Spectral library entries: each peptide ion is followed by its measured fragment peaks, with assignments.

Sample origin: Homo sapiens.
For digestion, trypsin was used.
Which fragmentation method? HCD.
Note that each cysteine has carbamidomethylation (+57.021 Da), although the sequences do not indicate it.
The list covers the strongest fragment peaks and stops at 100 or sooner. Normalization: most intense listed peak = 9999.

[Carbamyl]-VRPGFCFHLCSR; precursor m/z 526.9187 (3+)
110.07|7097 imm(H)
115.09|756 a1
116.07|334
120.08|9999 imm(F)
123.08|533
127.09|474
129.10|1765
133.04|761 imm(C(cam))
133.09|336
136.08|1841
139.07|323
147.11|740
155.08|679
157.10|460
171.15|2283
173.13|594
174.06|486
175.12|2036 y1
183.15|340
185.16|642
187.14|417
195.11|381
199.14|1397
199.18|376
200.14|347
201.12|1898
213.16|393
215.13|428
216.10|579
229.12|771
233.16|3880
235.11|389
239.13|765
253.14|417
257.14|567
260.20|544
261.16|2856
262.15|373 y2
267.12|404
270.14|2127
285.13|355
299.18|1273 b2
301.19|3954
303.10|706
313.19|401
318.66|545
323.19|1525
336.67|2526 y5++
347.70|352
371.72|2526
385.23|994
410.20|492 y6++
422.18|2822 y3
427.53|622 y10+++
454.25|418
484.20|559
490.22|374 y7++
490.90|396
499.30|410
506.91|413
508.75|1791
512.58|5262
520.92|436 p-H2O+++
521.24|553 p-NH3+++
522.75|1989 b8++
531.93|430
535.27|5153 y4
539.25|586
543.28|382
548.32|5215
579.29|495 b9++
600.33|1373 b5
626.43|707
636.31|1922
640.79|2382 y10++
641.78|371
642.85|636
645.37|6956
650.95|357
669.34|717
672.32|2504 y5
674.34|469
674.86|405
710.33|409 y11-NH3++
711.82|546
742.42|681
758.16|529
760.35|2308 b6
778.38|386
778.91|715
799.45|702
819.39|714 y6
853.55|2185
865.41|638
879.43|1761 a7
907.43|2266 b7
910.46|415
943.46|474
1030.49|562
1101.52|1409
Match probability: 0.99